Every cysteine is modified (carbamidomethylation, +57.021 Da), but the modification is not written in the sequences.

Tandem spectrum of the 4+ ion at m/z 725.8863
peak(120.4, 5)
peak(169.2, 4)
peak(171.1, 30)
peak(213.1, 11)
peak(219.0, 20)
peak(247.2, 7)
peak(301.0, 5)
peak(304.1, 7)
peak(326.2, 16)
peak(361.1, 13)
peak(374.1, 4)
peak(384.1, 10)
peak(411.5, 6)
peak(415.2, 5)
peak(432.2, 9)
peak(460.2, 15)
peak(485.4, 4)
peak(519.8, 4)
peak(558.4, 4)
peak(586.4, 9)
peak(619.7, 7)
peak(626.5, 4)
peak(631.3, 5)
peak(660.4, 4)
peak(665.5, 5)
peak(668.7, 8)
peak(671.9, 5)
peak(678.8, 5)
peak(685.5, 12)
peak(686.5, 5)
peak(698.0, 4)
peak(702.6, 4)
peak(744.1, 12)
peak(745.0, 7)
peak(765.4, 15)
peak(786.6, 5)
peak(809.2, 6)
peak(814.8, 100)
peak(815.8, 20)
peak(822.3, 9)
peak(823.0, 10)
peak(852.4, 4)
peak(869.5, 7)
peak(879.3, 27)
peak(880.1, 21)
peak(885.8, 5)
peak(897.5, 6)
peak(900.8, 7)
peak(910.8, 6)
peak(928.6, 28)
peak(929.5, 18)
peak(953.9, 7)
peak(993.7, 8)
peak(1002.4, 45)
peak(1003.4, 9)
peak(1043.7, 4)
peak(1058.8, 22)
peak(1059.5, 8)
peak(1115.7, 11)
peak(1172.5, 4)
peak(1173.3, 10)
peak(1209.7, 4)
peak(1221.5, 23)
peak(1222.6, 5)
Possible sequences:
- DMGGVPDLLFVIDTNKEQLAIKEAQR: 99%
Mods: none; Formula: C127H210N34O41S; Taxon: Methylorubrum extorquens; Neutral mass: 2899.516 Da; Residues whose order the peaks leave open: D1-M2, P6-D7, F10-V11, T14-Q18, A20-I21, K22-E23, A24-R26
Peak identities:
219.0,a2
247.2,b2
304.1,b3
361.1,b4
374.1,y3
432.2,a5
460.2,b5
586.4,y15(3+)
631.3,y5
744.1,y19(3+)
765.4,y13(2+)
814.8,y21(3+)
822.3,y14(2+)
879.3,y15(2+)
928.6,y8
929.5,y8 M+1
1002.4,y17(2+)
1043.7,b19(2+)
1058.8,y18(2+)
1221.5,y21(2+)

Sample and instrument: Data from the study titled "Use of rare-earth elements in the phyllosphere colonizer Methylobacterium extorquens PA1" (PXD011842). The sample was sourced from Methylorubrum extorquens PA1. Sample details: strain: PA1; material: bacterial cells. Proteolysis: trypsin. Setup: Orbitrap Fusion, HCD. Low-resolution MS/MS; allow 0.5 m/z on fragment masses.